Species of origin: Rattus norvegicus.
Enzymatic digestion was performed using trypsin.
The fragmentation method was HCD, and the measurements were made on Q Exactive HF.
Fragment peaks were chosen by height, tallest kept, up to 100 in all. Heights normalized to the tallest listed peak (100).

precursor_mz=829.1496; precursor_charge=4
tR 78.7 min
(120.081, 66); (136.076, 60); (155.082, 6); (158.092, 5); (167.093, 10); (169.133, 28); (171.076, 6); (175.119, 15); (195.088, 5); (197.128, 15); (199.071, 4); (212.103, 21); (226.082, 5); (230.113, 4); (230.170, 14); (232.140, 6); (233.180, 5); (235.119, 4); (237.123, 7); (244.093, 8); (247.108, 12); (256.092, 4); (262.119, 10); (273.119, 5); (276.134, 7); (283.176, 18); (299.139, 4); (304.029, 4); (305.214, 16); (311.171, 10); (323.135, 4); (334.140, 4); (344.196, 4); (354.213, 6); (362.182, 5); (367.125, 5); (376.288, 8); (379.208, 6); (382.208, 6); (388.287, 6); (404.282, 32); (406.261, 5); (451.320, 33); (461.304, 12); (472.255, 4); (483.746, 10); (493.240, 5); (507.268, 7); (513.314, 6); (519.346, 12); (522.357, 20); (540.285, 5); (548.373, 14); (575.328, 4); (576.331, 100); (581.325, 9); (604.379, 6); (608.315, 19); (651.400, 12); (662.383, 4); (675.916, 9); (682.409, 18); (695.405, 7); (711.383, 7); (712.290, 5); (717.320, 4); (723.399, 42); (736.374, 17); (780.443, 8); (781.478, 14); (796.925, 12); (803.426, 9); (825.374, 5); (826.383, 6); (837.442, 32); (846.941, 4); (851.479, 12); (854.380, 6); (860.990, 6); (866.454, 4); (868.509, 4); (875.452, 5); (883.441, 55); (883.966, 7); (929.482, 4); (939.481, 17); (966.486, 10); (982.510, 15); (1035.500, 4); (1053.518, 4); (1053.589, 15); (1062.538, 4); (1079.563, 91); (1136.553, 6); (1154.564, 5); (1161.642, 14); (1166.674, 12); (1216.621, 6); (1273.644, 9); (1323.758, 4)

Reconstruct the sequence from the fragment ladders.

The precursor ion (m/z 829.1496, charge 4+) has a neutral mass of 3312.569 Da.

y ladder, read from the C-terminal end, beginning with water plus a proton (19.018):
y1 175.119: +156.101 = R
y2 232.140: +57.021 = G
y3 379.208: +147.068 = F
y4 507.268: +128.060 = Q
y5 608.315: +101.047 = T
y6 736.374: +128.059 = Q
y7 883.441: +147.067 = F
y8 982.510: +99.069 = V
y9 1079.563: +97.053 = P
y10 1216.621: +137.058 = H
y11 1273.644: +57.023 = G
Going from the last y ion to the whole peptide (MH+): 2039.93 = a gap, not read here

Series: b; read from: N-terminus; start: a proton (1.007):
b1 404.282: +403.275 = V with the terminal +304.21
b2 461.304: +57.022 = G
b3 576.331: +115.027 = D
b4 723.399: +147.068 = F
b5 837.442: +114.043 = N
b6 966.486: +129.044 = E
b7 1053.518: +87.032 = S
b8 1154.564: +101.046 = T

b 1154.564 plus y 1273.644 differs from the neutral mass plus two protons by 886.38 = a gap, not read here

So far the sequence reads [TMTpro]-VGDFNEST<gap 886.38>GHPVFQTQFGR, with masses in place of the unread parts.

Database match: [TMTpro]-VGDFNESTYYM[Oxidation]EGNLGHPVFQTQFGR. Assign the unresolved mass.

Gap 886.38 -> YYM[Oxidation]EGNL (886.353)
Its calculated mass is 3312.547 Da, and the precursor gives 3312.569.

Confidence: 90%
Fragment ions: b3 at 576.331, y9 at 1079.563, Imm-F at 120.081, Imm-Y at 136.076, y7 at 883.441, b4 at 723.399, b1 at 404.282, b5 at 837.442, PV-CO internal at 169.133, QT-H2O internal at 212.103, y5 at 608.315, y6 at 736.374, intact tag at 305.214, y8 at 982.510, y1 at 175.119, PV internal at 197.128, b2 at 461.304, GH-CO internal at 167.093, b6 at 966.486, FN internal at 262.119, y11 at 1273.644, a1 at 376.288, NE internal at 244.093, a4 at 695.405, FQ internal at 276.134, y4 at 507.268, y3 at 379.208, y10 at 1216.621, b8-H2O at 1136.553, y2 at 232.140, y21(3+) at 826.383, y1-NH3 at 158.092, NE-H2O internal at 226.082, GH internal at 195.088, b8 at 1154.564, y3-NH3 at 362.182, y9(2+) at 540.285, b7-H2O at 1035.500, QT internal at 230.113, HP internal at 235.119, y9-NH3 at 1062.538, PVF internal at 344.196, b7 at 1053.518, PVFQ internal at 472.255